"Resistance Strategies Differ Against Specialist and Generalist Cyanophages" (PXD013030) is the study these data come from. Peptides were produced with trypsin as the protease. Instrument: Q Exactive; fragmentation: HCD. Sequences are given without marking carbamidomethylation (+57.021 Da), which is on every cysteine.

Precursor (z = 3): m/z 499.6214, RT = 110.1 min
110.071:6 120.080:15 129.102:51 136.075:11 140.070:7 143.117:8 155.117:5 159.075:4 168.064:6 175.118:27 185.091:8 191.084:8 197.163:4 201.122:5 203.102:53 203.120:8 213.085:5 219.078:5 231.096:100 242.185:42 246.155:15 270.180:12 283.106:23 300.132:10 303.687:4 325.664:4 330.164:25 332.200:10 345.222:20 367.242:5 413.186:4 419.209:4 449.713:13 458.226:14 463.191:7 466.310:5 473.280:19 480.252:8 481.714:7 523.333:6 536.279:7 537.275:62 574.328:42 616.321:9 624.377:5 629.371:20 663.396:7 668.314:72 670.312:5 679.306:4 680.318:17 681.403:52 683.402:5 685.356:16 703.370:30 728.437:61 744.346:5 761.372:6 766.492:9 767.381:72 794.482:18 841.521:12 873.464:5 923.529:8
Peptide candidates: {"RPLVGTGLETQVAR": "99%"}
PTMs: none | Calculated monoisotopic mass: 1495.8471 Da | Intensity explained: 28% | Bond coverage: 11 of 13 | Neutral mass: 1495.842 Da | Specificity: one end was not made by the enzyme | Residues the ladder does not order: R1-L3
Interpreted peaks: y1+ at 175.12; y2+ at 246.16; y3+ at 345.22; y4+ at 473.28; y5+ at 574.33; y6+ at 703.37; y8+ at 873.46; b3+ at 367.24; b4+ at 466.31; b5+ at 523.33; b6+ at 624.38; b7+ at 681.40; b8+ at 794.48; b9+ at 923.53; y6-H2O+ at 685.36; b6-H2O++ at 303.69; b7-H2O+ at 663.40; b7-H2O++ at 332.20; a8+ at 766.49; LVG internal at 270.18